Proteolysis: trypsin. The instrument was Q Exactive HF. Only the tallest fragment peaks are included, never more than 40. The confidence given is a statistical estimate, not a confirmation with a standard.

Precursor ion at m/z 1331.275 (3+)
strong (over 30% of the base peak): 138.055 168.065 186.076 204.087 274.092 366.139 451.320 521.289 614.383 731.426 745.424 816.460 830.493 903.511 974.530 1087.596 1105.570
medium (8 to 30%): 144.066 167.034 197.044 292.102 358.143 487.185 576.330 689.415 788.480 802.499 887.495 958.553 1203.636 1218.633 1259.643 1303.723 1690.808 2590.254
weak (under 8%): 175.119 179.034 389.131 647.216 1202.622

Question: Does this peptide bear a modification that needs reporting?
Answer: Yes, the peptide is modified: a TMTpro tag on the N-terminus, deamidation on N8, carbamidomethylation on C10, carbamidomethylation on C17 and a TMTpro tag on K29.

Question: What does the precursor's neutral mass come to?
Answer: The expression (m/z − 1.00728) × 3 evaluates to 3990.803 Da.

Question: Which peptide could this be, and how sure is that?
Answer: (tmtpro)-TDPLVQEN(deam)GC(cam)EEYGIMC(cam)PMEEVMSAAMYK(tmtpro) (0.99)

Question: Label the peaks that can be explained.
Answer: 358.143 (internal PME) | 389.131 (internal MC(cam)P) | 451.320 (y1) | 487.185 (internal PMEE) | 521.289 (b2) | 614.383 (y2) | 731.426 (b4) | 745.424 (y3) | 802.499 (a5) | 816.460 (y4) | 830.493 (b5) | 887.495 (y5) | 958.553 (b6) | 974.530 (y6) | 1087.596 (b7) | 1105.570 (y7) | 1202.622 (b8) | 1259.643 (b9) | 1690.808 (y12)

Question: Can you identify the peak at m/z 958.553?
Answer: That's b6 at m/z 958.553, in other words the first 6 residues (TDPLVQ), charge 1+.

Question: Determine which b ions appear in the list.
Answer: b2, b4, b5, b6, b7, b8 and b9.

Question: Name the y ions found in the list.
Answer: y1, y2, y3, y4, y5, y6, y7 and y12.